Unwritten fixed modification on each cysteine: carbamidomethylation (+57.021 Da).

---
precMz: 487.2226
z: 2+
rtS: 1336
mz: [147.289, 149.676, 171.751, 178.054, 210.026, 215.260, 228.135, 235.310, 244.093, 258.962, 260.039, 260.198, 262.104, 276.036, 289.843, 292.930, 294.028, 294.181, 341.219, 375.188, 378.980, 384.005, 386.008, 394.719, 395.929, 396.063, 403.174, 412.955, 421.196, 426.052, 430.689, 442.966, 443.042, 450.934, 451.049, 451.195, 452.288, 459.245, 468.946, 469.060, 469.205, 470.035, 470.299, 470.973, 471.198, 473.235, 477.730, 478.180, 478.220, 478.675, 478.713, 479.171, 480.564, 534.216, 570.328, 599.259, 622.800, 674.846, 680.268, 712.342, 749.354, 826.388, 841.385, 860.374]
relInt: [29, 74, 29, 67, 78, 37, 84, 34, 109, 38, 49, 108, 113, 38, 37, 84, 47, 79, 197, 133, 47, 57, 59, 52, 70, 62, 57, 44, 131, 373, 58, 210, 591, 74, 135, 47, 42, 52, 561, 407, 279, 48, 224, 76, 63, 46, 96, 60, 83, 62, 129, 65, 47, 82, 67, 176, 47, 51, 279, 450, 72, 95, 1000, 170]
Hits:
#1 DHAFQIEN | fairly high
Chemical formula: C42H60N12O15
Matched intensity: 29%
Bond coverage: 4 of 7
Species: Staphylococcus aureus
Neutral mass: 972.431 Da
Peak labels: {"841.385": "b7", "712.342": "b6", "599.259": "b5", "375.188": "y3", "421.196": "b7 2+", "478.713": "p-NH3 2+", "262.104": "y2", "244.093": "y2-H2O", "478.220": "p-H2O 2+", "471.198": "b4"}

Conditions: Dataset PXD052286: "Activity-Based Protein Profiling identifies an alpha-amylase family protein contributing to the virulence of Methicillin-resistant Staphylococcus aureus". Species: Staphylococcus aureus. Sample details: strain: USA300 JE2; material: cells; medium: tryptic soy agar with 100 mM MgCl2; time: 24 h growth; extract: streptavidin enrichment of probe-labelled proteins. Protein digestion was performed with trypsin. Tandem mass spectra were obtained on LTQ Orbitrap by means of CID fragmentation.